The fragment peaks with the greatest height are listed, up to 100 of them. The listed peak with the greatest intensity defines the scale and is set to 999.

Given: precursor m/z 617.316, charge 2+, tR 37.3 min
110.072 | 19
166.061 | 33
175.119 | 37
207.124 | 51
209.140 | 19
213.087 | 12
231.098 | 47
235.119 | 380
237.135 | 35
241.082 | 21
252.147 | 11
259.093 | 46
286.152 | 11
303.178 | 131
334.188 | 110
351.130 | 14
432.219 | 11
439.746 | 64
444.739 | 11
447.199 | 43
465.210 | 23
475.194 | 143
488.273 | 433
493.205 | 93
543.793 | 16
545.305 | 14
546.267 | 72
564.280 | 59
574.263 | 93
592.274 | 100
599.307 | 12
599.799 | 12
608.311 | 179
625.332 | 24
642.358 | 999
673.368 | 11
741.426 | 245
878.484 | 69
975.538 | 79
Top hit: EEPHVPLEQR (almost certain)
PTMs: none
Matched intensity: 94%
Backbone bonds with an ion: 8 of 9
Source protein: 5'(3')-deoxyribonucleotidase, cytosolic type (NT5C, Q8TCD5)
Species: Homo sapiens
Measured neutral mass: 1232.617 Da
Order not fixed by the main ion series: none
Peak annotations: 175.119 y1 | 303.178 y2 | 432.219 y3 | 545.305 y4 | 642.358 y5 | 741.426 y6 | 878.484 y7 | 439.746 y7++ | 975.538 y8 | 488.273 y8++ | 259.093 b2 | 493.205 b4 | 592.274 b5 | 286.152 y2-NH3 | 625.332 y5-NH3 | 543.793 y9-H2O++ | 241.082 b2-H2O | 475.194 b4-H2O | 574.263 b5-H2O | 231.098 a2 | 465.210 a4 | 564.280 a5 | 608.311 prec-H2O++ | 207.124 internal-PH-CO | 209.140 internal-HV-CO | 235.119 internal-PH | 237.135 internal-HV | 334.188 internal-PHV | 673.368 internal-PHVPLE | 110.072 immonium H

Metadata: Source species: Homo sapiens. Method used for fragmentation: HCD.